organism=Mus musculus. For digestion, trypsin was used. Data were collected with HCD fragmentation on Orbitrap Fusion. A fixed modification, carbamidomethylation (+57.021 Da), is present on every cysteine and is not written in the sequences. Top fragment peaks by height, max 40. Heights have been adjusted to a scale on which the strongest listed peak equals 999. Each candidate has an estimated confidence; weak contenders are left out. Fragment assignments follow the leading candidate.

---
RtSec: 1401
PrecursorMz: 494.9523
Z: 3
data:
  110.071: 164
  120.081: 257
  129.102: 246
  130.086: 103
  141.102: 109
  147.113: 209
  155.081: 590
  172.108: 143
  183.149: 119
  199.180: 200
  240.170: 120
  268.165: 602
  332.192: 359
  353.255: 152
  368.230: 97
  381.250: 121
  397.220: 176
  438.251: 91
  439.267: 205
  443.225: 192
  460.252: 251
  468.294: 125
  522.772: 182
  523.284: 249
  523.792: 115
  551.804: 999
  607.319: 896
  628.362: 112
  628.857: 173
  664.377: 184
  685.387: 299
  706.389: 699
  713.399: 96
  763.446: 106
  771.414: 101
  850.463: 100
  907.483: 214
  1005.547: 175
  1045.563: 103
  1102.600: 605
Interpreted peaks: 147.113: y1, 332.192: y3, 460.252: y4, 607.319: y5, 706.389: y6, 1005.547: y8, 1102.600: y9, 551.804: y9++, 685.387: y12++, 268.165: b3, 381.250: b4, 129.102: y1-H2O, 130.086: y1-NH3, 443.225: y4-NH3, 183.149: a2, 240.170: a3, 353.255: a4, 155.081: int. PG, 397.220: int. PGK(gg), 664.377: int. PGLPGK(gg), 771.414: int. PGK(gg)VFQ, 120.081: imm. F
Ranked matches:
#1 IPGLPGK(gg)VFQGQK [high]
Elemental formula: C68H111N19O18
Precursor mass error: -0.3 ppm
Intensity explained: 74%
Backbone bonds with an ion: 9 of 12
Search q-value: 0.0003
Organism: Mus musculus
Measured neutral mass: 1481.835 Da